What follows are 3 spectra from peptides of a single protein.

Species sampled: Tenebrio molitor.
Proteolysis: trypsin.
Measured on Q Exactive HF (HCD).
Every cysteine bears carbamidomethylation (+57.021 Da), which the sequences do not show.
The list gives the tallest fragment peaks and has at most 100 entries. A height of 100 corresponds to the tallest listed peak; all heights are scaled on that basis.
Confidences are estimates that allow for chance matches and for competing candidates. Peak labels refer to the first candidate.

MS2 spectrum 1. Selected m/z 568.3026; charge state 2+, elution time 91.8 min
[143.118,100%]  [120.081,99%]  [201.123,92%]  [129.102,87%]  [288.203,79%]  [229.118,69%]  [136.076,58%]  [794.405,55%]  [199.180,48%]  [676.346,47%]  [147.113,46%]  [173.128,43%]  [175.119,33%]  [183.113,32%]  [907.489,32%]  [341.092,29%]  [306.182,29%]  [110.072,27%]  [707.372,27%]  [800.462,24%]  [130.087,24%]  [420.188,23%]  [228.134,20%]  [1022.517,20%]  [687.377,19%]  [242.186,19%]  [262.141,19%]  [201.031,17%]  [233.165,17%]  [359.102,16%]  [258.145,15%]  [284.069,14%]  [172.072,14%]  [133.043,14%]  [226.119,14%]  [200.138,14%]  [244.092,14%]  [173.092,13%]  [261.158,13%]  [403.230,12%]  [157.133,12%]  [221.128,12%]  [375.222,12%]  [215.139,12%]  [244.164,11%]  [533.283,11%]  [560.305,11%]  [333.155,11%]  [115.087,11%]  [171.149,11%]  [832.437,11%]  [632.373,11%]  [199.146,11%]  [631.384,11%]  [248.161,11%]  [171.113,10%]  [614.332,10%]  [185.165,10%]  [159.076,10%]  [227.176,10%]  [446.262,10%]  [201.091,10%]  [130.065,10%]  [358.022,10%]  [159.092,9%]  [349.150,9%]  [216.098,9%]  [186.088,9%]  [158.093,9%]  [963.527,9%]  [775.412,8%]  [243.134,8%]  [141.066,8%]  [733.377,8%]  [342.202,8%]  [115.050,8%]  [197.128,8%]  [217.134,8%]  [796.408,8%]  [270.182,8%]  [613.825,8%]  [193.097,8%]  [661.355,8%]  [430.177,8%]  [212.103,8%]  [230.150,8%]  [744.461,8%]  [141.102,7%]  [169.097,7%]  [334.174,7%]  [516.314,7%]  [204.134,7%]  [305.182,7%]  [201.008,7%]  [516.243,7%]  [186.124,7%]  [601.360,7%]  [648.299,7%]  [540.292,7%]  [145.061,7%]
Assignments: {"y1 +K": 147.11, "y2 +D": 262.14, "y3 +I": 375.22, "y4 +A": 446.26, "y5 +N": 560.31, "y6 +F": 707.37, "y7 +S": 794.41, "y8 +L": 907.49, "y9 +D": 1022.52, "b2 +LD": 229.12, "b3 +L": 342.20, "y1-H2O": 129.10, "y1-NH3": 130.09, "a2": 201.12, "int. FNA": 333.16, "int. SFN": 349.15, "int. SFNA": 420.19, "imm(F)": 120.08}
ID: LDLSFNAIDK
Match confidence: near certain, 99%

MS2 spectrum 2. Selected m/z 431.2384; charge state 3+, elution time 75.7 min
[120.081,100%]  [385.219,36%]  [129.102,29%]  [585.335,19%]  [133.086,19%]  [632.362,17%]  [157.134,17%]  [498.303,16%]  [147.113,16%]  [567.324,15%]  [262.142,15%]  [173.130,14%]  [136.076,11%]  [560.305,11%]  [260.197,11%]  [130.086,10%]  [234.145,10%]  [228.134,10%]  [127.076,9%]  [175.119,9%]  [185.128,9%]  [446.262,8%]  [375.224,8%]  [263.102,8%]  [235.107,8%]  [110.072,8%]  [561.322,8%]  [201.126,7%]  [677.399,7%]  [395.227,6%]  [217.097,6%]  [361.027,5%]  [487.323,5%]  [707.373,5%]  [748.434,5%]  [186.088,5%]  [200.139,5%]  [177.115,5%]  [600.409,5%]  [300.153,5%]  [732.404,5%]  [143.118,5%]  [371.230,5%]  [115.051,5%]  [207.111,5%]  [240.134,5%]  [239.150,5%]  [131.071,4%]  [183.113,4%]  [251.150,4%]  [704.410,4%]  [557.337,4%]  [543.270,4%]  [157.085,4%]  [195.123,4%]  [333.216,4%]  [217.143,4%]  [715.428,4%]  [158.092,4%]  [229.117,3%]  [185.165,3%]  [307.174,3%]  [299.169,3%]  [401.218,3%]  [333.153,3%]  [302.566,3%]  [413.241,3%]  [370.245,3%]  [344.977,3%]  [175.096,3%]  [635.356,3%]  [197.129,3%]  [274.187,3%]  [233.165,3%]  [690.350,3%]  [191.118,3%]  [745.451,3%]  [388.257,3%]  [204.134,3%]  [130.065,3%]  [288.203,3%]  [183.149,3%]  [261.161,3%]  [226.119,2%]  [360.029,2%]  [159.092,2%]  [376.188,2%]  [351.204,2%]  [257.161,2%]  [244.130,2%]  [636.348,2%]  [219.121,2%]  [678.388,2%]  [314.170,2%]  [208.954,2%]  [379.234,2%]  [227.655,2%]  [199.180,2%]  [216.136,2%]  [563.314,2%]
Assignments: {"y1 +K": 147.11, "y2 +D": 262.14, "y3 +I": 375.22, "y4 +A": 446.26, "y5 +N": 560.31, "y6 +F": 707.37, "b3 +RLD": 385.22, "b4 +L": 498.30, "b5 +S": 585.34, "b6 +F": 732.40, "y1-H2O": 129.10, "y1-NH3": 130.09, "y2-H2O": 244.13, "y6-NH3": 690.35, "b5-H2O": 567.32, "a5": 557.34, "a6": 704.41, "int. NAI": 299.17, "int. AID": 300.15, "imm(F)": 120.08}
ID: RLDLSFNAIDK
Match confidence: near certain, 99%

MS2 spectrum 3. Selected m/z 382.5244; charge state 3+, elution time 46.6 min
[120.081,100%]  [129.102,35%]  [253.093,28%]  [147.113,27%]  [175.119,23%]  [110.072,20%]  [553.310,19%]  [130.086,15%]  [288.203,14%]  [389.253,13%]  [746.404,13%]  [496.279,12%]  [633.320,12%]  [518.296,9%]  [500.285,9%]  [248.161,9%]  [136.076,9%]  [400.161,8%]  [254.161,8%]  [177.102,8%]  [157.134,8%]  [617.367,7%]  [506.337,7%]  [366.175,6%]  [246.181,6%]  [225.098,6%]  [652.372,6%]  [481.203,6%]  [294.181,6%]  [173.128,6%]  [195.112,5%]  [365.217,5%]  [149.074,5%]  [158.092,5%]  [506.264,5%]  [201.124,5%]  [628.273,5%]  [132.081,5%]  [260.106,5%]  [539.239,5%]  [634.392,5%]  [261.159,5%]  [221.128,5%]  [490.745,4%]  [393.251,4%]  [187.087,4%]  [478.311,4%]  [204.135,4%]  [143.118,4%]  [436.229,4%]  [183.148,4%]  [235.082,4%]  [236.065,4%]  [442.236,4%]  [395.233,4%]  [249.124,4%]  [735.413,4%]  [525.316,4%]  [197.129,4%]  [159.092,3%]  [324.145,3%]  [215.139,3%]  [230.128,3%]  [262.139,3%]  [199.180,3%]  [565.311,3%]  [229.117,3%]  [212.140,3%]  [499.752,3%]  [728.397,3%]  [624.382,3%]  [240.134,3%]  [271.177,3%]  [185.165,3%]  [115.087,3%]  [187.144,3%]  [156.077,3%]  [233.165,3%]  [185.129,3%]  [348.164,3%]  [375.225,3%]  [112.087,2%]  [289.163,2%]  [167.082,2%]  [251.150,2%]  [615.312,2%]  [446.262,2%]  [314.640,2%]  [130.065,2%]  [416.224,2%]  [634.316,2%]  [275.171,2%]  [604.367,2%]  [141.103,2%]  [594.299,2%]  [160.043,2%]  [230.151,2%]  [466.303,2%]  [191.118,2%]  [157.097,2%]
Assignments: {"y1 +R": 175.12, "y2 +L": 288.20, "y3 +T": 389.25, "y4 +E": 518.30, "y5 +D": 633.32, "y6 +L": 746.40, "y7²⁺ +H": 442.24, "y8²⁺ +D": 499.75, "b3 +FDH": 400.16, "b5 +LD": 628.27, "b5²⁺": 314.64, "y1-NH3": 158.09, "y2-NH3": 271.18, "y4-H2O": 500.29, "y5-H2O": 615.31, "y6-H2O": 728.40, "y8-H2O²⁺": 490.75, "int. DHL": 366.18, "int. DHLD": 481.20, "imm(H)": 110.07, "imm(R-NH3)": 112.09, "imm(F)": 120.08}
ID: FDHLDETLR
Match confidence: near certain, 99%

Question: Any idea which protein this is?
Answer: Uncharacterized protein (GEV33_005291, A0A8J6HN71).

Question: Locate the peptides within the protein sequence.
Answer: FDHLDETLR (128-136), RLDLSFNAIDK (326-336), LDLSFNAIDK (327-336).

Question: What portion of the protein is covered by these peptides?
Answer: Coverage = 20/573 residues = 3%.